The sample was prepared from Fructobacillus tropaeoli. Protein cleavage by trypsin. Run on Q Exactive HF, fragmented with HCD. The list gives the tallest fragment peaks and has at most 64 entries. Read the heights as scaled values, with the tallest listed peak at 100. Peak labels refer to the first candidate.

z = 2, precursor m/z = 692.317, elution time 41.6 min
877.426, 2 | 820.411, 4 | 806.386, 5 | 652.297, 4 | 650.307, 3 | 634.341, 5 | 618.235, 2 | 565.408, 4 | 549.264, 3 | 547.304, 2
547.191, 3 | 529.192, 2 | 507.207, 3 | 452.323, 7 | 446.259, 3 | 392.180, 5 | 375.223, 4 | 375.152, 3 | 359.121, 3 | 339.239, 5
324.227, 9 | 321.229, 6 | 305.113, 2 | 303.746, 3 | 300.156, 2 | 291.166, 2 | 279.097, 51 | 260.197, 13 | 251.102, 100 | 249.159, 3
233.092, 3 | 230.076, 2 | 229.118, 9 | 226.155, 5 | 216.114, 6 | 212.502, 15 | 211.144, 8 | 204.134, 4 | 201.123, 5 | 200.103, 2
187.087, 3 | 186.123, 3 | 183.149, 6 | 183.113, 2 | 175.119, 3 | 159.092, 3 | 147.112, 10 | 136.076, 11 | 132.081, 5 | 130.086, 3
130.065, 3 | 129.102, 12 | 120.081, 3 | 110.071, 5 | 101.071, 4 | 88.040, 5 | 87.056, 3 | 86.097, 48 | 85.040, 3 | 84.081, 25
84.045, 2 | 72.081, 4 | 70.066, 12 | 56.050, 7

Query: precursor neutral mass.
With 1.00728 as the proton mass, (m/z − 1.00728) × 2 = 1382.619 Da.

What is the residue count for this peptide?
Peptide length = 13 residues.

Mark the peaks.
y1 147.11
y2 260.20
y3 375.22
y4 446.26
y5 547.30
y6 634.34
y8 806.39
y9 877.43
b2 279.10
b3 392.18
b4 507.21
y1-H2O 129.10
y1-NH3 130.09
a1 88.04
a2 251.10
internal-LD-CO 201.12
internal-LD 229.12
internal-LDA 300.16
internal-DAGD 359.12
internal-DSTA 375.15
immonium K-NH3 84.08
immonium L/I 86.10
immonium Y 136.08

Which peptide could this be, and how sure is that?
DYLDAGDSTADIK
How sure: confident, 99%
Also possible: nothing close
Likely co-fragmented peptide: KPLLIGITGGSGSGK, 2+, precursor 692.91. Ions: y2 204.13, b2 226.16, y3 291.17, b3 339.24, b4 452.32, y7 549.26, b5 565.41, y8 650.31, y10 820.41